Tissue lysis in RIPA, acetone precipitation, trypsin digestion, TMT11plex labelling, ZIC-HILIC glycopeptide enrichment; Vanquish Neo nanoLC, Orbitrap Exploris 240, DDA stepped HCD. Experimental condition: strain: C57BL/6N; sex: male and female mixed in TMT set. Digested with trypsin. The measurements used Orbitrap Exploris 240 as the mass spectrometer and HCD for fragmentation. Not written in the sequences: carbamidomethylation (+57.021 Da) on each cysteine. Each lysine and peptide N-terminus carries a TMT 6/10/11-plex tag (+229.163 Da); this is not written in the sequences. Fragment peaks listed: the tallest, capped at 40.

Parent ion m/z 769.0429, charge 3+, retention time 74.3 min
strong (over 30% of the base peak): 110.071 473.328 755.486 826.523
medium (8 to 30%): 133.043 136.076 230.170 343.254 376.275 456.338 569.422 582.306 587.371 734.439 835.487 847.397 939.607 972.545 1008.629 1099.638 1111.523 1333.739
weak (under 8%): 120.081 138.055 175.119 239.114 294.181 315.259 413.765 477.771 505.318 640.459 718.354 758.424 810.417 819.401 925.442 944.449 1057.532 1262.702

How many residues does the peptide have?
Length: 16 residues.

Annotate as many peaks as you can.
110.071 H immonium; 136.076 Y immonium; 175.119 y1; 230.170 tag ion; 582.306 y4; 718.354 b4; 810.417 y6; 819.401 a5; 847.397 b5; 925.442 y7; 944.449 b6; 1057.532 b7; 1111.523 y8

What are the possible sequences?
- MNWGEPIHWDLDMYIR - 0.99
Likely interfering peptide: LILADALCYAHTFNPK (3+, m/z 769.10): 376.275 y1; 456.338 b2; 473.328 y2; 569.422 b3; 587.371 y3; 640.459 b4; 734.439 y4; 755.486 b5; 826.523 b6; 835.487 y5; 939.607 b7; 972.545 y6; 1099.638 b8; 1262.702 b9; 1333.739 b10